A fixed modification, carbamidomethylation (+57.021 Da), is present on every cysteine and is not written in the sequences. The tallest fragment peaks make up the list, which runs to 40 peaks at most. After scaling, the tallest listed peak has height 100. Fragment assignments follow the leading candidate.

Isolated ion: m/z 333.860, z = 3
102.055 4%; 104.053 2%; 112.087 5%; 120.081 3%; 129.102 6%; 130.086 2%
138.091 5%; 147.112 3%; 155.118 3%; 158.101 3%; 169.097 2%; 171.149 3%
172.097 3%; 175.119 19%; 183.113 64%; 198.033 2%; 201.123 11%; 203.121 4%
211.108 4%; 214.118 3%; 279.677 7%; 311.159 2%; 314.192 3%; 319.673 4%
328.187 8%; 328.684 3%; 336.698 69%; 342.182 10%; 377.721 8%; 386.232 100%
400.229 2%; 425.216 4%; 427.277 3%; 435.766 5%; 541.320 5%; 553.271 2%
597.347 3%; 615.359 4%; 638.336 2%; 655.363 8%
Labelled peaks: y1 +R 175.119, y4^2 +NIR 279.677, y5^2 +N 336.698, y6^2 +V 386.232, y7^2 +V 435.766, b3 +EVV 328.187, y2-NH3 314.192, y3-NH3 427.277, y4-NH3 541.320, y5-NH3 655.363, y6-NH3^2 377.721, b2-H2O 211.108, a1 102.055, a2 201.123, int(VN) 214.118, imm(R-NH3) 112.087
Candidate: EVVNNIRR
Match confidence: 99%
Close rivals: none close
PTMs: none; Monoisotopic mass: 998.5621 Da; Intensity explained: 65%; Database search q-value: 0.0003; Protein: DNA topoisomerase 2-alpha (Top2a, Q01320); Organism: Mus musculus; Precursor neutral mass: 998.558 Da; Order not shown by the fragments: N5-R7

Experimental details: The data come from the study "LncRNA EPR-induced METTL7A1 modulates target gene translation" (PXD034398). The analysed material came from Mus musculus. Enzyme used for proteolysis: trypsin. Analysis was carried out on Q Exactive.